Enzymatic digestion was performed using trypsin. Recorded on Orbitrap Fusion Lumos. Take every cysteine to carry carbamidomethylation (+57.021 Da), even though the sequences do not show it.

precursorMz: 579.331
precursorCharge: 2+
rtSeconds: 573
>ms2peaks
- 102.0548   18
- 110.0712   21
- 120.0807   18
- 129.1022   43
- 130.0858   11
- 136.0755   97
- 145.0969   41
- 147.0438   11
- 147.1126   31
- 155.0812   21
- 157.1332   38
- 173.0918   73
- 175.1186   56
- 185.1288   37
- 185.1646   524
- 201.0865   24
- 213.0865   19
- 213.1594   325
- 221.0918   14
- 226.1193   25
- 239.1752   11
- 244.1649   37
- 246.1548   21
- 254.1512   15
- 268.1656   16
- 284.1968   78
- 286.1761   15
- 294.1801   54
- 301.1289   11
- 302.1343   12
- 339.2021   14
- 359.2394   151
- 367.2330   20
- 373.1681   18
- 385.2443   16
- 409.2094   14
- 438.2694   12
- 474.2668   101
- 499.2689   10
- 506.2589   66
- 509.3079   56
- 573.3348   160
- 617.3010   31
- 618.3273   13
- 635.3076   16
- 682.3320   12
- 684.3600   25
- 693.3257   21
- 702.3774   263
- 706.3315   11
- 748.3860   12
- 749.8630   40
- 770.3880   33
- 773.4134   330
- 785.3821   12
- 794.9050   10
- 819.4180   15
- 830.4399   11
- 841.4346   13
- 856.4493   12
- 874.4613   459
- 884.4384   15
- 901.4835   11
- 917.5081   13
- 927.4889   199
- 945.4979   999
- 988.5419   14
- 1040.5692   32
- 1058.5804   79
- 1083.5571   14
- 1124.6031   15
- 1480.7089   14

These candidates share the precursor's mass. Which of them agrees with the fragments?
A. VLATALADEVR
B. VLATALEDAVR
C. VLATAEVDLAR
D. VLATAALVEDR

Chosen: C (VLATAEVDLAR).

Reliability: 99%
Fragment ions: 945.4979 y9; 185.1646 a2; 874.4613 y8; 773.4134 y7; 213.1594 b2; 702.3774 y6; 927.4889 y9-H2O; 573.3348 y5; 359.2394 y3; 474.2668 y4; 1058.5804 y10; 284.1968 b3; 173.0918 internal AT; 175.1186 y1; 145.0969 internal AT-CO; 157.1332 internal LA-CO; 185.1288 internal LA; 1040.5692 y10-H2O; 684.3600 y6-H2O; 201.0865 internal AE; 155.0812 internal AT-H2O; 246.1548 y2; 367.2330 b4-H2O; 373.1681 internal ATAE; 102.0548 imm(E); 268.1656 internal LAT-H2O; 385.2443 b4; 286.1761 internal LAT; 302.1343 internal TAE; 856.4493 y8-H2O; 438.2694 b5-H2O